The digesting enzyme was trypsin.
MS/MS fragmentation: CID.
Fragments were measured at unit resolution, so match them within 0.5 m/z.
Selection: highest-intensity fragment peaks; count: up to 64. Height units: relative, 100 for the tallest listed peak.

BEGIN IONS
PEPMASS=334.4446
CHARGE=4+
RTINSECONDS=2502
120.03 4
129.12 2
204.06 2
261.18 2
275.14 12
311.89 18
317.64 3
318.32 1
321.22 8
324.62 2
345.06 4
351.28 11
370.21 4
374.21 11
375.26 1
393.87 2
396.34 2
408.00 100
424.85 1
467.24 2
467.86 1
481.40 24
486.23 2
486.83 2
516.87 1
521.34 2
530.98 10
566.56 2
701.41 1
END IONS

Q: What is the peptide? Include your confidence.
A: ILHAEHIFVAGK
How sure: confident, 99%
Alternative assignments: none close

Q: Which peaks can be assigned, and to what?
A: 120.03 immonium F | 204.06 y(2) | 261.18 y(5)++ | 275.14 y(3) | 317.64 y(6)++ | 321.22 b(8)+++ | 324.62 y(9)+++ | 351.28 b(6)++ | 370.21 y(10)+++ | 374.21 y(4) | 375.26 y(4) isotope | 408.00 b(7)++ or y(11)+++ | 481.40 b(8)++ | 486.23 y(9)++ | 521.34 y(5) | 530.98 b(9)++

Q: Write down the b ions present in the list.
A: b6, b8 and b9.

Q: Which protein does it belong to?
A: Uncharacterized protein (NWMN_0534, A0A0H3KB62), residues 33 to 44.